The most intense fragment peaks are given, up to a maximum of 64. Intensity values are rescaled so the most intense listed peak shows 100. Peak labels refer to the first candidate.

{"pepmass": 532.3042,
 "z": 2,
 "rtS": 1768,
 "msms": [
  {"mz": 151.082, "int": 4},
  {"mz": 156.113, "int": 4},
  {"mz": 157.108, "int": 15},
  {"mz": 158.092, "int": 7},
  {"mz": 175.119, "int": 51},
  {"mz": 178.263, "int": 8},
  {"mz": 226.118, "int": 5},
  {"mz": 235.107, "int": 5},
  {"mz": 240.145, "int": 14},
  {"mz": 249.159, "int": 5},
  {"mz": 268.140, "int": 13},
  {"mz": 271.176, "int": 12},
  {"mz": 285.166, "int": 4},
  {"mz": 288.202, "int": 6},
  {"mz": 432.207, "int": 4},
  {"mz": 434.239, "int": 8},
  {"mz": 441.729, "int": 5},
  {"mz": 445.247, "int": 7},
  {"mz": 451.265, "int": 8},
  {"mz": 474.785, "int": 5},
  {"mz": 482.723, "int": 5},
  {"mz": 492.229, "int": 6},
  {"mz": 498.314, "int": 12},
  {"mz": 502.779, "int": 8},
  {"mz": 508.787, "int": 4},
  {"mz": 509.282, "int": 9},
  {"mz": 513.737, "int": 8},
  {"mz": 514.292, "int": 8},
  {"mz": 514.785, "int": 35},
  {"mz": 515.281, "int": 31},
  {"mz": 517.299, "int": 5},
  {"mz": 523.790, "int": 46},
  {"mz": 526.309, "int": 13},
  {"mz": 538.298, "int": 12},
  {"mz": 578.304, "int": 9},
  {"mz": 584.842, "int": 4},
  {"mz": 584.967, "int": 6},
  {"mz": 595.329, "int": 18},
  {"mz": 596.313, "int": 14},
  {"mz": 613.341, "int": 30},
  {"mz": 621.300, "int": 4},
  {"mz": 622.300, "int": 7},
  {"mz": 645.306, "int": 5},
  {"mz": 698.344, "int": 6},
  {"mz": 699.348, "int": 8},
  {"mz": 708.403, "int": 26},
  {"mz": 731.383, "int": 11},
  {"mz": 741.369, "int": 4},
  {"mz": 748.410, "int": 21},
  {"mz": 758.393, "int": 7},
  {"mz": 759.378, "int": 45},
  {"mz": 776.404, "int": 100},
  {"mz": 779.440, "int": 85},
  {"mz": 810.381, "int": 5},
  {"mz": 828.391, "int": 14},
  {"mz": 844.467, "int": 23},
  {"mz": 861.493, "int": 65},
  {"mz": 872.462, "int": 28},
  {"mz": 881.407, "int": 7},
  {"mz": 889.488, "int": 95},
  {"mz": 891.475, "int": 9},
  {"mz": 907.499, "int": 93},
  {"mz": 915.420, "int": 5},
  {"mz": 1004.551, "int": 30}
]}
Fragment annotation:
175.119: y1
288.202: y2
451.265: y3
538.298: y4
708.403: y6
779.440: y7
907.499: y8
285.166: b2
526.309: b5
613.341: b6
776.404: b7
889.488: b8
445.247: b8++
157.108: y1-H2O
158.092: y1-NH3
271.176: y2-NH3
434.239: y3-NH3
268.140: b2-NH3
509.282: b5-NH3
595.329: b6-H2O
596.313: b6-NH3
758.393: b7-H2O
759.378: b7-NH3
872.462: b8-NH3
498.314: a5
748.410: a7
861.493: a8
523.790: precursor-NH3++
Hits:
- RQAGLSYIR | 0.99
Modifications: none
Theoretical neutral mass: 1062.5934 Da
Mass error: +0.4 ppm
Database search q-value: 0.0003
Precursor neutral mass: 1062.594 Da
Order taken from the database: G4-L5

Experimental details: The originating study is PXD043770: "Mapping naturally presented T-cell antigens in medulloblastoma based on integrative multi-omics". Material from Homo sapiens was analysed. Recorded for this sample: material: brain tumor tissue; clinical group: medulloblastoma; extract: HLA class I immunoprecipitation (W6/32). No protease was used to prepare these peptides. These are CID spectra acquired on Orbitrap Fusion Lumos.